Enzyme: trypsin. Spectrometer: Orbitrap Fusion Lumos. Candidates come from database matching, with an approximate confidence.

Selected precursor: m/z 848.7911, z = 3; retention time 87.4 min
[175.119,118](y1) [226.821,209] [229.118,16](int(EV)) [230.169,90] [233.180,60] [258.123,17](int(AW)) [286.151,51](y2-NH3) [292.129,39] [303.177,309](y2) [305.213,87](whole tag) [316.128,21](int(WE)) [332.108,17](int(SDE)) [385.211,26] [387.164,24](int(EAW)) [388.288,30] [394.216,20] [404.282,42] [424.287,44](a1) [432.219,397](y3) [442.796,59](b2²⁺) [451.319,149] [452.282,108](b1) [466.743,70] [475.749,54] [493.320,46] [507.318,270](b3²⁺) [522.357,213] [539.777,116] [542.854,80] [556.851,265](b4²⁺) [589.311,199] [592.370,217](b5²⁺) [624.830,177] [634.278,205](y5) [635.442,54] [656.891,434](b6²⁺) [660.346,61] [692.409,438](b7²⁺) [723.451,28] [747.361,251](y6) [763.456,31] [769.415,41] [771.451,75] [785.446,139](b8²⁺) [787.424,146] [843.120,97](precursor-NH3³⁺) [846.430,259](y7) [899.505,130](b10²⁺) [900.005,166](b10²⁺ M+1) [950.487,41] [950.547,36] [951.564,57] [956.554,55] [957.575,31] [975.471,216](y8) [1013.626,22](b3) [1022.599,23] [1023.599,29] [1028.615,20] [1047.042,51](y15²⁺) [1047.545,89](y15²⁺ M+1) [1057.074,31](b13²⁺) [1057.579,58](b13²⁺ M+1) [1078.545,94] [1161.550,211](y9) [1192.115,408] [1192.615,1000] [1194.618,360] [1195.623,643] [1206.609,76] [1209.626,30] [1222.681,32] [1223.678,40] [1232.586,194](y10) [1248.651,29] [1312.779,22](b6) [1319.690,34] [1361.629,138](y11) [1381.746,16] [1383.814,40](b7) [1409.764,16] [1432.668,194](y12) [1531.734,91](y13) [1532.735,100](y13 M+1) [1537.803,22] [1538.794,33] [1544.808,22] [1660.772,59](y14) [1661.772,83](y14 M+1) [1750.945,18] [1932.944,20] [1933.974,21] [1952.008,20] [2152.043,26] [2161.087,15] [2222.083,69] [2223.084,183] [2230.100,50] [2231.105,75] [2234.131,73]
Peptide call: [TMTpro]-FK[TMTpro]EVAEAWEVLSDEQR
Estimated confidence: 0.99
Close rivals: nothing close
Modifications: a TMTpro tag on the N-terminus and a TMTpro tag on K2
Chemical formula: C102[13C]14H180N24[15N]4O35
Calculated monoisotopic mass: 2543.3517 Da
Mass error: -0.1 ppm
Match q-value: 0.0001
Measured neutral mass: 2543.351 Da